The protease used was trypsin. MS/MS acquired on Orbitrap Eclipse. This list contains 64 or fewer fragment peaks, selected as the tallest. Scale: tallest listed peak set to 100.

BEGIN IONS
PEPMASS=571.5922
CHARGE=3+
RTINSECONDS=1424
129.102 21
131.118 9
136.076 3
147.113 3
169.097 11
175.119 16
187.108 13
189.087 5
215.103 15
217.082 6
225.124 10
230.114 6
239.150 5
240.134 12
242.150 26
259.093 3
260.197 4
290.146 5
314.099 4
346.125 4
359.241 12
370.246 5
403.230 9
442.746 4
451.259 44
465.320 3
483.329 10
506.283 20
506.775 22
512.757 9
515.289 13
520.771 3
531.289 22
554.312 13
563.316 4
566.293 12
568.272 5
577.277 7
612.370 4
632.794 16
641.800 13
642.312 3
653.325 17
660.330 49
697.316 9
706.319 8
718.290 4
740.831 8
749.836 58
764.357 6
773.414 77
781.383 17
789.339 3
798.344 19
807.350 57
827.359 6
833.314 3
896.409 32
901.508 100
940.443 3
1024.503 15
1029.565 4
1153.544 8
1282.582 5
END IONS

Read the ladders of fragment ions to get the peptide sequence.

The precursor is at m/z 571.5922, its charge is 3+, and its neutral mass is 1711.755 Da.

Here is the y series, read from the C-terminus and starting from water plus a proton (19.018):
y1 175.119: +156.101 = R
y2 290.146: +115.027 = D
y3 403.230: +113.084 = L/I
y4 566.293: +163.063 = Y
y5 653.325: +87.032 = S
y6 781.383: +128.058 = Q
y7 896.409: +115.026 = D
y8 1024.503: +128.094 = K
y9 1153.544: +129.041 = E
y10 1282.582: +129.038 = E
What is left from the last y ion to MH+: 430.18 = a gap, left open

Combined: (430.18 Da)EEKDQSYLDR. These steps give only the mass of each gap. L stands for leucine or isoleucine, which have the same mass.

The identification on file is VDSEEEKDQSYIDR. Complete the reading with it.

- VDSE: calculated 430.170, observed 430.18
The whole peptide comes to 1711.754 Da, against 1711.755 measured.

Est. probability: 99%
Fragment annotation:
175.119 y1
290.146 y2
403.230 y3
566.293 y4
653.325 y5
781.383 y6
896.409 y7
1024.503 y8
512.757 y8^2
1153.544 y9
577.277 y9^2
1282.582 y10
641.800 y10^2
706.319 y11^2
749.836 y12^2
807.350 y13^2
215.103 b2
764.357 y6-NH3
568.272 y9-H2O^2
632.794 y10-H2O^2
697.316 y11-H2O^2
740.831 y12-H2O^2
798.344 y13-H2O^2
187.108 a2
189.087 SE-CO internal
217.082 SE internal
259.093 EE internal
346.125 SEE internal
136.076 Y immonium
Probable second peptide in the scan: IQKLEGDLAR, 2+, precursor 571.83. Ions: b2 242.150, y3 359.241, b3 370.246, b4 483.329, y5 531.289, b5 612.370, y6 660.330, y7 773.414, y8 901.508, y9 1029.565